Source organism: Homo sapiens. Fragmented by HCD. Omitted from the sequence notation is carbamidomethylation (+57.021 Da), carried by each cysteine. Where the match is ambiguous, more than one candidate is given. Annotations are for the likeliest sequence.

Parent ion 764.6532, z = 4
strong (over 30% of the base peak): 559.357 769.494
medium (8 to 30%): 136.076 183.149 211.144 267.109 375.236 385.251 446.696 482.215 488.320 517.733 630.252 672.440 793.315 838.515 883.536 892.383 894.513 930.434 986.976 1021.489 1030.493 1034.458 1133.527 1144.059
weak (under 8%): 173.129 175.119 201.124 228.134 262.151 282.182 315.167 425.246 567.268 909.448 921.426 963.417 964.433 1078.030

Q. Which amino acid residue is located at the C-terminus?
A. Arginine, written R.

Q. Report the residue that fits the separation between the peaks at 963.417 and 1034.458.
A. A difference of 71.041 is observed; it matches alanine (A), residue mass 71.037.

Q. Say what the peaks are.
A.
m/z 175.12: y1 +R
m/z 262.15: y2 +S
m/z 375.24: y3 +I
m/z 488.32: y4 +L
m/z 559.36: y5 +A
m/z 672.44: y6 +L
m/z 769.49: y7 +P
m/z 385.25: y7 2+
m/z 883.54: y8 +N
m/z 267.11: b2 +HE
m/z 630.25: b5 +AEY
m/z 793.32: b6 +Y
m/z 892.38: b7 +V
m/z 446.70: b7 2+
m/z 963.42: b8 +A
m/z 482.22: b8 2+
m/z 1034.46: b9 +A
m/z 517.73: b9 2+
m/z 1133.53: b10 +V
m/z 567.27: b10 2+
m/z 930.43: b16 2+
m/z 986.98: b17 2+ +L
m/z 1030.49: b18 2+ +S
m/z 1144.06: b20 2+ +LN
m/z 921.43: b16-H2O 2+
m/z 1021.49: b18-H2O 2+
m/z 1078.03: b19-H2O 2+
m/z 173.13: internal-SI-CO
m/z 183.15: internal-PL-CO
m/z 201.12: internal-SI
m/z 211.14: internal-PL
m/z 228.13: internal-LN
m/z 282.18: internal-PLA
m/z 315.17: internal-SLN
m/z 136.08: imm Y

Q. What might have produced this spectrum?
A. HEAEYYVAAVYEHPSILSLNPLALISR
Assignment confidence: high, 99%

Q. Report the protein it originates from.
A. Biotinidase (BTD, P43251), residues 53 to 79.

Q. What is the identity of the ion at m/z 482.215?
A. Ion: b8 2+. m/z: 482.215. Corresponds to the first 8 residues (HEAEYYVA), charge 2+.

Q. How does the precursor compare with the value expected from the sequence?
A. From the calculated m/z, 764.6526, an error of +0.7 ppm follows.

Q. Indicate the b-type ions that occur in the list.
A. b2, b5, b6, b7, b8, b9, b10, b16, b17, b18 and b20.